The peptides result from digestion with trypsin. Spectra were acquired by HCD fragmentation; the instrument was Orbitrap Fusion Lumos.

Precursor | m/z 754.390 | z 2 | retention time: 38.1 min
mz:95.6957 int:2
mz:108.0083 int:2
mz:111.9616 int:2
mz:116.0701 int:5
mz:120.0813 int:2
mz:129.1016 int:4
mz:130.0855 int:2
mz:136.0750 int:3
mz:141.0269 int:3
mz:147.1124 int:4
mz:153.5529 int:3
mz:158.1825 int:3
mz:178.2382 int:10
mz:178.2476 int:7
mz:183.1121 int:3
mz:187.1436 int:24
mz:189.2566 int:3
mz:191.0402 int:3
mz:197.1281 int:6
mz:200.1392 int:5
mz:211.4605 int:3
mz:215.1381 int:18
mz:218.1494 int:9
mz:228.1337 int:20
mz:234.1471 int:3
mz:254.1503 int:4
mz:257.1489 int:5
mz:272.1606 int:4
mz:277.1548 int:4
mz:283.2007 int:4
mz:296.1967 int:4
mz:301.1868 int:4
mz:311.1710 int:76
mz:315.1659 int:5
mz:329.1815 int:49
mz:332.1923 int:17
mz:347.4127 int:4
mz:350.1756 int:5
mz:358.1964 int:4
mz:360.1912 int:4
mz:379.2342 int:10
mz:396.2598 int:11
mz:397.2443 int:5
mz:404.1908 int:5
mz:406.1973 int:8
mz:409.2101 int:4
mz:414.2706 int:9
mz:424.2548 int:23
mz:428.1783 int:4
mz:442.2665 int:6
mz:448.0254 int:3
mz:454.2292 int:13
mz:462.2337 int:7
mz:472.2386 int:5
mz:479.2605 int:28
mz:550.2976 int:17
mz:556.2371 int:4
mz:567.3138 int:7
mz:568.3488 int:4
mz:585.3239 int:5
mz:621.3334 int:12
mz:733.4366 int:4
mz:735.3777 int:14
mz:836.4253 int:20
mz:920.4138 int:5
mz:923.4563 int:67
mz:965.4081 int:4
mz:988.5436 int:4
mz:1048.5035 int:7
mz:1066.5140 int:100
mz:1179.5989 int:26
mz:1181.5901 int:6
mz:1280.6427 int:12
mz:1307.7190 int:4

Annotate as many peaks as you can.
147.1124: y1 +K | 218.1494: y2 +A | 332.1923: y3 +N | 479.2605: y4 +F | 550.2976: y5 +A | 621.3334: y6 +A | 735.3777: y7 +N | 836.4253: y8 +T | 923.4563: y9 +S | 462.2337: y9++ | 1066.5140: y10 +E[+14.0157] | 1179.5989: y11 +I | 1280.6427: y12 +T | 228.1337: b3 +GGI | 329.1815: b4 +T | 442.2665: b5 +I | 585.3239: b6 +E[+14.0157] | 129.1016: y1-H2O | 130.0855: y1-NH3 | 315.1659: y3-NH3 | 1048.5035: y10-H2O | 311.1710: b4-H2O | 424.2548: b5-H2O | 567.3138: b6-H2O | 200.1392: a3 | 301.1868: a4 | 414.2706: a5 | 187.1436: int. IT-CO | 197.1281: int. IT-H2O | 215.1381: int. IT | 254.1503: int. GIT-H2O | 257.1489: int. IE[+14.0157] | 272.1606: int. GIT | 358.1964: int. TIE[+14.0157] | 404.1908: int. NAAF | 120.0813: immonium F

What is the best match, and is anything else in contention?
GGITIE[+14.0157]STNAAFNAK
Probability correct: 0.90
Not ruled out: none close

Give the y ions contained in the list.
y1, y2, y3, y4, y5, y6, y7, y8, y9, y10, y11 and y12.

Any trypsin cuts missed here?
Missed cleavages: none.